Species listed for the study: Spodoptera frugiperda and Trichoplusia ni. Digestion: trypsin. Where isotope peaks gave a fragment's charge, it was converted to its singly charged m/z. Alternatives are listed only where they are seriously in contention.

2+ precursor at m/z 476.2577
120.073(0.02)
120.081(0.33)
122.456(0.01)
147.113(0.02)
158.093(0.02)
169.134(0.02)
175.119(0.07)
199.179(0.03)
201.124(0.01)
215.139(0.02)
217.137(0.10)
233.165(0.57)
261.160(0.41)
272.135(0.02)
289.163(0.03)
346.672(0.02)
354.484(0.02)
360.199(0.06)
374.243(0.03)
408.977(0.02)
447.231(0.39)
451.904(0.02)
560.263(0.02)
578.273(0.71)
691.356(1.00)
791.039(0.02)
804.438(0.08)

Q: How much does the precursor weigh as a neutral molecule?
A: 950.501 Da; that is (m/z − 1.00728) times 2.

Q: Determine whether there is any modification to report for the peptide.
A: Negative.

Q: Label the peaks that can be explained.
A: y1 +R 175.12 | y3 +GG 289.16 | y4 +A 360.20 | y5 +S 447.23 | y6 +M 578.27 | y7 +I 691.36 | y8 +L 804.44 | b2 +FL 261.16 | b3 +I 374.24 | y1-NH3 158.09 | y3-NH3 272.14 | y6-H2O 560.26 | a2 233.17 | imm. F 120.08

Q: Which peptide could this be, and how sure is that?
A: FLIMSAGGR 0.99